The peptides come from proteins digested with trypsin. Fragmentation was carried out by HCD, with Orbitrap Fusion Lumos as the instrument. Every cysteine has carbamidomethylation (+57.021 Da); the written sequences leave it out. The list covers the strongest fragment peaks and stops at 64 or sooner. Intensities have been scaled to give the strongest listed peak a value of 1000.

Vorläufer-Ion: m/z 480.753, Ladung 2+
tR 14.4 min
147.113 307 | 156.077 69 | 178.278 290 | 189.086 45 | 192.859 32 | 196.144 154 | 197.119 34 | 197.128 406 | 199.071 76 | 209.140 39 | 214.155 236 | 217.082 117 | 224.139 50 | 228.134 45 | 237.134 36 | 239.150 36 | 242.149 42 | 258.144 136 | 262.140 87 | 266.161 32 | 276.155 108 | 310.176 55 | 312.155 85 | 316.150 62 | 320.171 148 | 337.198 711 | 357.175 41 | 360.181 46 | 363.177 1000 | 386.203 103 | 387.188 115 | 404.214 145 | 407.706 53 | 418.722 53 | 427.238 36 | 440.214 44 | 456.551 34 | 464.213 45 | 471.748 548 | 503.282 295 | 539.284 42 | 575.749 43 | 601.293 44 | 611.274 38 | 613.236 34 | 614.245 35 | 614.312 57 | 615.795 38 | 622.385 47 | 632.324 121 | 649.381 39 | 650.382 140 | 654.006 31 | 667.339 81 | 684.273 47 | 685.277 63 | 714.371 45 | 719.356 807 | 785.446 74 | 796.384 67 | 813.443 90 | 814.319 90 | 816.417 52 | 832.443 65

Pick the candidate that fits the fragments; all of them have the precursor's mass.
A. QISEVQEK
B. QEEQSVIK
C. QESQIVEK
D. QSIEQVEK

A (QISEVQEK). For the b and y ions, the match counts are 9 for A, 2 for B, 3 for C and 5 for D.

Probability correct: 0.99
Labelled peaks: y1 (147.113) | SE-CO internal (189.086) | SE-H2O internal (199.071) | a2 (214.155) | SE internal (217.082) | b2-H2O (224.139) | VQ internal (228.134) | b2 (242.149) | y2-H2O (258.144) | y2 (276.155) | b3-NH3 (312.155) | SEV internal (316.150) | EVQ internal (357.175) | y6 2+ (360.181) | y3-H2O (386.203) | y3-NH3 (387.188) | y3 (404.214) | b4-H2O (440.214) | parent-H2O 2+ (471.748) | y4 (503.282) | b5-H2O (539.284) | y5-H2O (614.312) | y5 (632.324) | b6-H2O (667.339) | y6 (719.356) | b7-H2O (796.384) | y7 (832.443)